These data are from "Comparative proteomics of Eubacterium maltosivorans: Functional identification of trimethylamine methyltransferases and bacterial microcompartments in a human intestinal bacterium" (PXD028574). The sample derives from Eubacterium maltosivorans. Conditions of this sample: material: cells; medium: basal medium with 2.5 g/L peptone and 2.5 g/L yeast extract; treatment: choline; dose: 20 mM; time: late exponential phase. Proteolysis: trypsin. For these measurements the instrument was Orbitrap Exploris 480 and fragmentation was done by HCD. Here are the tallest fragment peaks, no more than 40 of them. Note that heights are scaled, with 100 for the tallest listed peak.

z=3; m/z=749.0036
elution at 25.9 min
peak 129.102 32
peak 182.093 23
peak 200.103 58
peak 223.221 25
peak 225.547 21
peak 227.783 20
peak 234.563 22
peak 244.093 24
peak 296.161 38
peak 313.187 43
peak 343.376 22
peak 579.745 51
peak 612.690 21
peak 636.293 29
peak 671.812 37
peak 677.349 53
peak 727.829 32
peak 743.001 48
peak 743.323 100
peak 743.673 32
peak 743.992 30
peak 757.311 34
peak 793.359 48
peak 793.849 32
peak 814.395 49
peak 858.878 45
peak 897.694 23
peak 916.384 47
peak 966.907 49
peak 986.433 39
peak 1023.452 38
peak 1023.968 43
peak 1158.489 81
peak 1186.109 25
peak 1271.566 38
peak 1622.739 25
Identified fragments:
  677.349 y6
  814.395 y7
  986.433 y9
  1158.489 y11
  579.745 y11^2+
  1271.566 y12
  636.293 y12^2+
  671.812 y13^2+
  793.359 y15^2+
  858.878 y16^2+
  916.384 y17^2+
  966.907 y18^2+
  1023.452 y19^2+
  200.103 b2
  313.187 b3
  182.093 b2-H2O
  296.161 b3-NH3
  757.311 b7-H2O
  743.001 parent-H2O^3+
  743.323 parent-NH3^3+
  244.093 internal DQ
Shortlist:
1) QALTDMDQAIGDGDHGINMSR, 0.99
Mods: none | Formula: C89H145N29O35S2 | Theoretical neutral mass: 2243.9899 Da | Precursor error: -0.4 ppm | Cleavages seen: 11 of 20 | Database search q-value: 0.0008 | Neutral mass: 2243.989 Da | Residues whose order the peaks leave open: Q1-A2, D7-Q8, G11-D12, G13-D14, G16-R21